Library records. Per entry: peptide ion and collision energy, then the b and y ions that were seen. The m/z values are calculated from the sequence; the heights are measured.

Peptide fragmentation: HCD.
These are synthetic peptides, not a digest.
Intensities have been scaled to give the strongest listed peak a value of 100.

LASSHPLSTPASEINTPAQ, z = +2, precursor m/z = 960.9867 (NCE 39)
(147.0764 83) "y1"|(185.1284 5) "b2"|
(218.1135 68) "y2"|(272.1605 1) "b3"|
(315.1663 100) "y3"|(416.2140 13) "y4"|
(496.2514 49) "b5"|(575.2986 5) "b12++"|
(593.3042 11) "b6"|(706.3882 17) "b7"|
(793.4203 10) "b8"|(894.4680 18) "b9"|
(1062.5579 7) "b11"|(1149.5898 3) "b12"|
(1278.6324 14) "b13"|(1391.7166 2) "b14"|
(1505.7594 2) "b15"

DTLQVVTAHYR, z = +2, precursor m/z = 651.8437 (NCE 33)
(175.1190 29) "y1"|(217.0819 25) "b2"|
(324.1666 1) "y5++"|(330.1660 15) "b3"|
(338.1823 9) "y2"|(423.2350 2) "y7++"|
(458.2245 21) "b4"|(475.2412 15) "y3"|
(487.2643 2) "y8++"|(543.8063 4) "y9++"|
(546.2783 18) "y4"|(557.2930 8) "b5"|
(647.3260 58) "y5"|(746.3944 100) "y6"|
(828.4462 3) "b8"|(845.4628 79) "y7"|
(973.5214 44) "y8"|(1086.6055 7) "y9"

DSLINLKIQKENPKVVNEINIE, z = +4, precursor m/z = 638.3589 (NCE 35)
(148.0604 100) "y1"|(203.0663 16) "b2"|
(261.1445 33) "y2"|(316.1503 24) "b3"|
(375.1874 2) "y3"|(429.2344 9) "b4"|
(529.2980 2) "y9++"|(543.2773 4) "b5"|
(641.8719 2) "b11++"|(645.3738 2) "b17+++"|
(656.3614 6) "b6"|(688.3880 13) "b18+++"|
(698.8934 3) "b12++"|(726.0827 3) "b19+++"|
(747.4197 2) "b13++"|(763.4147 1) "y13++"|
(764.0970 4) "b20+++"|(784.4564 2) "b7"|
(811.4672 3) "b14++"|(861.0015 5) "b15++"|
(897.5404 4) "b8"|(910.5356 4) "b16++"|
(967.5571 5) "b17++"|(1025.5990 2) "b9"|
(1032.0784 19) "b18++"|(1088.6205 4) "b19++"|
(1145.6418 4) "b20++"

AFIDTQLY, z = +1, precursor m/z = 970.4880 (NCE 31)
(182.0812 25) "y1"|(219.1128 100) "b2"|
(295.1652 11) "y2"|(332.1969 31) "b3"|
(447.2238 32) "b4"|(548.2715 35) "b5"|
(676.3301 28) "b6"|(789.4141 15) "b7"